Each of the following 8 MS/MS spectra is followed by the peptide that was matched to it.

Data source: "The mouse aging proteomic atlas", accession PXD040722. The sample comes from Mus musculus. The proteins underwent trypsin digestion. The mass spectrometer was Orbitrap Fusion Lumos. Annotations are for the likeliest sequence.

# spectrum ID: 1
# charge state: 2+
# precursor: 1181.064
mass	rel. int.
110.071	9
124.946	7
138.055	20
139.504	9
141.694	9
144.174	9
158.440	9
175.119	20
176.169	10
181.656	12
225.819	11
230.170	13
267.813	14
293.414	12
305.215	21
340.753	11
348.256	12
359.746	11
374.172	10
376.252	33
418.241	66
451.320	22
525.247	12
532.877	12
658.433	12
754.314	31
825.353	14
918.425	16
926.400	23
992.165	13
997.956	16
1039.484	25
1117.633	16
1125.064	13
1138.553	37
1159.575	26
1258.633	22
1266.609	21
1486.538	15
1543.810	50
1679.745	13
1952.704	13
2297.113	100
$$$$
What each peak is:
y1 175.119
y4 418.241
b1 376.252
b2 525.247
b4 754.314
b5 825.353
b6 926.400
b7 1039.484
b8 1138.553
b9 1266.609
y9-CH4SO 918.425
y11-CH4SO 1159.575
y12-CH4SO 1258.633
y15-CH4SO 1543.810
a1 348.256
intact tag 305.215
Sequence: [+304.2071]-AC[+45.9877]NDATLVQITSNM[+15.9949]DSVGR, good, 90%
Species: Mus musculus

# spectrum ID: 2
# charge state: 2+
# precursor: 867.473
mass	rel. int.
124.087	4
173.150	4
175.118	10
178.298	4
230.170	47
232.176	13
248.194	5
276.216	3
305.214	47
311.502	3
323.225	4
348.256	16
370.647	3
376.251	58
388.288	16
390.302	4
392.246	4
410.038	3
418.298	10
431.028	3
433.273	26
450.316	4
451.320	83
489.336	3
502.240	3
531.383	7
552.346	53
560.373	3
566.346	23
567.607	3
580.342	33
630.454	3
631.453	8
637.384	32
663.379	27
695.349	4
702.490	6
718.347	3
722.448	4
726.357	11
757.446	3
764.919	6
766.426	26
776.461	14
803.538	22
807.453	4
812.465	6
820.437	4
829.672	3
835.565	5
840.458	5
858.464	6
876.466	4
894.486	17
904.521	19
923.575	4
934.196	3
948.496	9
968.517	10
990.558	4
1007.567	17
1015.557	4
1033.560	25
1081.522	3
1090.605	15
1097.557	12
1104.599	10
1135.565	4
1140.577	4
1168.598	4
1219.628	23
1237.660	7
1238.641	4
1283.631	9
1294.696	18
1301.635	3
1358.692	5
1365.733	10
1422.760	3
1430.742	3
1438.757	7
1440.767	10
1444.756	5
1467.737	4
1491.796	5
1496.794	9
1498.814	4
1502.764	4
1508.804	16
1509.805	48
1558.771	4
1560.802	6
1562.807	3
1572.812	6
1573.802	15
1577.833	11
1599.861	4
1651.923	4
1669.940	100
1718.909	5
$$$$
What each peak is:
y1 451.320
y2 566.346
y3 637.384
y4 766.426
y5 894.486
y6 1007.567
y9 1358.692
b1 376.251
b2 433.273
b3 580.342
b5 840.458
b6 968.517
b7 1097.557
b8 1168.598
b9 1283.631
y5-H2O 876.466
y7-CH4SO 1090.605
y9-CH4SO 1294.696
b4-CH4SO 663.379
b5-CH4SO 776.461
b6-CH4SO 904.521
b7-CH4SO 1033.560
b8-CH4SO 1104.599
b9-CH4SO 1219.628
a1 348.256
a3 552.346
a5 812.465
parent-H2O^2 858.464
intact tag 305.214
Sequence: [TMTpro]-AGFM[Oxidation]LQEADK[TMTpro], firm, 99%
PTMs: a TMTpro tag on the N-terminus, oxidation on M4 and a TMTpro tag on K10
Species: Mus musculus

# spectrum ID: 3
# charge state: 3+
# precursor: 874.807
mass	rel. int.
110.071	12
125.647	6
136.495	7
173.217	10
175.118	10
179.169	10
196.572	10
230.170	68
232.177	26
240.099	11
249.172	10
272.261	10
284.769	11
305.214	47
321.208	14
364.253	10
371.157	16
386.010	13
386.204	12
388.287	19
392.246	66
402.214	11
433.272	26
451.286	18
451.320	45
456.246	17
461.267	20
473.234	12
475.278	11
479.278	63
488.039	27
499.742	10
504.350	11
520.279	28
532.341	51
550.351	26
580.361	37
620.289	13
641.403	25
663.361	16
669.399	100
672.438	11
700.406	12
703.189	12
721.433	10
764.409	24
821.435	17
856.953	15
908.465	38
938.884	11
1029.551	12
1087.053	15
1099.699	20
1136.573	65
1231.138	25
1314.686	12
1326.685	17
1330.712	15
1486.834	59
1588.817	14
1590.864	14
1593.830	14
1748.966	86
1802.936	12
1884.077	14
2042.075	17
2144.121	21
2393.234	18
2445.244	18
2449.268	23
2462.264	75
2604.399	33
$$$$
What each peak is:
y1 451.320
y2 580.361
y4 1099.699
y4^2 550.351
y7^2 700.406
y8 1486.834
y15 2144.121
b1 392.246
b2 479.278
b4 663.361
b5 764.409
b6 821.435
b7 908.465
b9 1136.573
b2-H2O 461.267
a1 364.253
a2 451.286
intact tag 305.214
Sequence: [TMTpro]-SSPSTGSLDSGNESK[TMTpro]EK[TMTpro], firm, 99%
PTMs: a TMTpro tag on the N-terminus, a TMTpro tag on K15 and a TMTpro tag on K17
Species: Mus musculus

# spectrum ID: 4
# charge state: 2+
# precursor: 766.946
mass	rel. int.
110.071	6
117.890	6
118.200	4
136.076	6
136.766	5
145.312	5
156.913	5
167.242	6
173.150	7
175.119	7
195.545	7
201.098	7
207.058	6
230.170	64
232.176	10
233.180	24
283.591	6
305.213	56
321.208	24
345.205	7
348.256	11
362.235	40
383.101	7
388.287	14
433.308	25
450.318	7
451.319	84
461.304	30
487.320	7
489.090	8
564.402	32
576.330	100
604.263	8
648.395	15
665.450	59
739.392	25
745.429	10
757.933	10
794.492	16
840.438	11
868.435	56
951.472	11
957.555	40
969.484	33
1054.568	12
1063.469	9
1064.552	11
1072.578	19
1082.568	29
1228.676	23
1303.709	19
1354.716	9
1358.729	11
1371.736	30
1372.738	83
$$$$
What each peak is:
y1 451.319
y2 564.402
y3 665.450
y4 794.492
y5 957.555
y6 1072.578
b1 362.235
b2 461.304
b3 576.330
b4 739.392
b5 868.435
b6 969.484
b7 1082.568
y6-H2O 1054.568
b6-H2O 951.472
b7-H2O 1064.552
a2 433.308
a5 840.438
parent-H2O^2 757.933
Imm-Y 136.076
intact tag 305.213
Sequence: [TMTpro]-GVDYETLK[TMTpro], firm, 99%
PTMs: a TMTpro tag on the N-terminus and a TMTpro tag on K8
Species: Mus musculus

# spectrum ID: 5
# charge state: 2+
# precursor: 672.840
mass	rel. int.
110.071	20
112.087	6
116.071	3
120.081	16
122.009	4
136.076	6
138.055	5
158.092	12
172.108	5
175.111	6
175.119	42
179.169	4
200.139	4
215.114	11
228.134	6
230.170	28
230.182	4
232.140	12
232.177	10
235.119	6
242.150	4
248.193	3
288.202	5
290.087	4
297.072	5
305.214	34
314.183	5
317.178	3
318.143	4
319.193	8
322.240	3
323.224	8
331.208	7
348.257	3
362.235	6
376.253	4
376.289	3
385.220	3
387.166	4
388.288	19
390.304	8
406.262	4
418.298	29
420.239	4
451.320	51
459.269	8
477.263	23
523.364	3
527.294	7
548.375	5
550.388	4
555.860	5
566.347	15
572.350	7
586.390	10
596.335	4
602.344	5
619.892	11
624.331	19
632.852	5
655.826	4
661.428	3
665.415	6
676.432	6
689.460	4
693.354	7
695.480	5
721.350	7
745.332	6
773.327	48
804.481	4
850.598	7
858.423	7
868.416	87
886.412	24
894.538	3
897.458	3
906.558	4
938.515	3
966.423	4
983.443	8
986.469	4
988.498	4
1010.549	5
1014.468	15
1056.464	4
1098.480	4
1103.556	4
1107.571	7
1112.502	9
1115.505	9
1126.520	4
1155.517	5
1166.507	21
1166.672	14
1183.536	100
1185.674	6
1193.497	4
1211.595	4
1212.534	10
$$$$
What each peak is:
y1 175.119
y2 232.140
y3 331.208
y4 459.269
y5 572.350
y6 721.350
y7 868.416
y8 983.443
b1 362.235
b2 477.263
b3 624.331
b4 773.327
b5 886.412
b6 1014.468
y1-NH3 158.092
y2-NH3 215.114
y3-NH3 314.183
y8-NH3 966.423
a3 596.335
a4 745.332
a6 986.469
Imm-R-NH3 112.087
Imm-F 120.081
intact tag 305.214
Sequence: [+304.2071]-GDFC[+45.9877]IQVGR, good, 90%

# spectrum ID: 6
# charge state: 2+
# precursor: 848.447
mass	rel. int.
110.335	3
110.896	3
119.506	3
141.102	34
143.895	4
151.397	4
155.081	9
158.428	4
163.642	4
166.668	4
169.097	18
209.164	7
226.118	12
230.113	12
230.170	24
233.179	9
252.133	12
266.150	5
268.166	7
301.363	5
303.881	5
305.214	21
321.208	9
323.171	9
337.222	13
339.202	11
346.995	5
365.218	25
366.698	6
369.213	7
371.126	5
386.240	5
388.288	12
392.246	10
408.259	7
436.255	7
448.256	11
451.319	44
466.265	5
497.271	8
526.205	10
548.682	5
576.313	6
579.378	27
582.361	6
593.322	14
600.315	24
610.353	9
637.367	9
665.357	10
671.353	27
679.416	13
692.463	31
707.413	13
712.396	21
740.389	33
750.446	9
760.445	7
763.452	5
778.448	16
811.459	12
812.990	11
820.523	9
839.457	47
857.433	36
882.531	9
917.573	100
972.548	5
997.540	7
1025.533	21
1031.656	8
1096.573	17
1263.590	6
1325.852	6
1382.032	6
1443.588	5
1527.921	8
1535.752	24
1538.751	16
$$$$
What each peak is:
y1 451.319
y2 600.315
y3 671.353
y4 857.433
b1 392.246
b4 593.322
b5 740.389
b6 839.457
b7 1025.533
b8 1096.573
a5 712.396
a6 811.459
a7 997.540
intact tag 305.214
Sequence: [+304.2071]-SSGGFVWAC[+45.9877]K[+304.2071], good, 90%
Species: Mus musculus

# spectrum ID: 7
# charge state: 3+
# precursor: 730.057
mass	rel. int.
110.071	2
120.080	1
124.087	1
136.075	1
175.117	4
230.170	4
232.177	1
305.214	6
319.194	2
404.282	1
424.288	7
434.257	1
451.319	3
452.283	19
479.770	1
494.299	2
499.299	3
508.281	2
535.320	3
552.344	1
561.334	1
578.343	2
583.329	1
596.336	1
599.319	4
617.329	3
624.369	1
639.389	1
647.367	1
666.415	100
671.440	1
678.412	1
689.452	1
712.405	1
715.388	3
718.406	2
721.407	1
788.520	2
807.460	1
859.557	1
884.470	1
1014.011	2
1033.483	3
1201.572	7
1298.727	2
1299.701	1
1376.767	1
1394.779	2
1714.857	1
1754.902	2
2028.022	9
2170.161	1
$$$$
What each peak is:
y1 175.117
y5 561.334
y9 1033.483
y11 1201.572
y17 1754.902
b1 434.257
b4 647.367
b5 718.406
b7^2 494.299
b9^2 578.343
b14 1714.857
intact tag 305.214
Sequence: [+304.2071]-EAAAALRPAPPC[+45.9877]ESLVSR, good, 90%
Species: Mus musculus

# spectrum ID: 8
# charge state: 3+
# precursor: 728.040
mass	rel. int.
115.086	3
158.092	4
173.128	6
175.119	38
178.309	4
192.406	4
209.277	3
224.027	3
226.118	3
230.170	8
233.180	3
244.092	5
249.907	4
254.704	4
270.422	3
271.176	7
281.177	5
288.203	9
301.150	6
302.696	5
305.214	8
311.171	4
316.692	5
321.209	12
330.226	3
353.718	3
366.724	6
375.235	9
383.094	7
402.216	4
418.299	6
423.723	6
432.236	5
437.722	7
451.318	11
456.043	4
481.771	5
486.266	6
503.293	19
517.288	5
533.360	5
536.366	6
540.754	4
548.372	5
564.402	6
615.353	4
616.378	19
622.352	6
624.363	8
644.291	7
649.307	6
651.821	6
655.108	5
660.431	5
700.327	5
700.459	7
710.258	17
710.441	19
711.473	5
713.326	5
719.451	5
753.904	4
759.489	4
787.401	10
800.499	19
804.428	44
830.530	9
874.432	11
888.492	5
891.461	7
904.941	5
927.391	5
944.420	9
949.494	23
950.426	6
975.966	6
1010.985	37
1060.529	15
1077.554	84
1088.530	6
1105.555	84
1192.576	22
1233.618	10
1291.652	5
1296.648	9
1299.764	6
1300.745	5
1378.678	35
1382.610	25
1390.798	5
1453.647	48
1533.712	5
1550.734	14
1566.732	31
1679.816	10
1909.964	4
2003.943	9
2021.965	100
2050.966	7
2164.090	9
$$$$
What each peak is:
y1 175.119
y2 288.203
y3 375.235
y4 503.293
y5 616.378
y7 800.499
y8 949.494
y9 1077.554
y10 1192.576
y11 1291.652
y12 1378.678
y14 1550.734
b3^2 316.692
b5 804.428
b6 891.461
b8 1105.555
b9 1233.618
b10 1382.610
b11 1453.647
b12 1566.732
b13 1679.816
y1-NH3 158.092
y2-NH3 271.176
y4-NH3 486.266
y9-NH3 1060.529
y14-NH3 1533.712
b3-NH3 615.353
b5-NH3 787.401
b6-NH3 874.432
b6-NH3^2 437.722
b8-NH3 1088.530
int(DQ) 244.092
intact tag 305.214
Sequence: [+304.2071]-GNRGDSVDQC[+45.9877]ALIQSIR, good, 90%
Species: Mus musculus